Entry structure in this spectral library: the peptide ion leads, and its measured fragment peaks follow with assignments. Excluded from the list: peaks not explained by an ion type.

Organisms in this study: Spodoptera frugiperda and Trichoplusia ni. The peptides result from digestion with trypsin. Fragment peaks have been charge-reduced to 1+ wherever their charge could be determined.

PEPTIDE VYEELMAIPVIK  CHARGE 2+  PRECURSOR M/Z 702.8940
129.102(70) <y1-H2O>
130.086(45) <y1-NH3>
136.075(749) <imm(Y)>
147.113(100) <y1>
169.133(94) <internal-PV-CO>
197.128(278) <internal-PV>
203.085(36) <internal-MA>
231.097(39) <internal-EE-CO>
235.144(687) <a2>
241.081(49) <internal-EE-H2O>
242.186(40) <y2-H2O>
243.133(47) <internal-EL>
245.131(40) <b2-H2O>
259.092(150) <internal-EE>
260.196(281) <y2>
263.139(307) <b2>
265.118(107) <internal-YE-CO>
293.113(178) <internal-YE>
310.212(192) <internal-IPV>
316.168(97) <internal-LMA>
354.165(71) <internal-EEL-H2O>
372.176(91) <internal-EEL>
374.173(46) <b3-H2O>
392.181(82) <b3>
422.155(134) <internal-YEE>
445.210(57) <internal-ELMA>
456.317(1000) <y4>
521.223(40) <b4>
535.239(37) <internal-YEEL>
569.401(92) <y5>
640.437(144) <y6>
771.477(184) <y7>
884.561(81) <y8>
1013.604(57) <y9>
1142.646(51) <y10>
Certainty: 0.99

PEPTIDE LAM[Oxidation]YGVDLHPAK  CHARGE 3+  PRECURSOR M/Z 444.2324
110.072(837) <imm(H)>
129.102(861) <y1-H2O>
130.086(656) <y1-NH3>
136.076(640) <imm(Y)>
147.113(1000) <y1>
157.134(525) <a2>
185.128(327) <b2>
201.123(174) <y2-NH3>
315.203(844) <y3>
366.177(173) <internal-DLH>
565.344(274) <y5>
680.374(197) <y6>
836.462(251) <y8>
Certainty: 0.99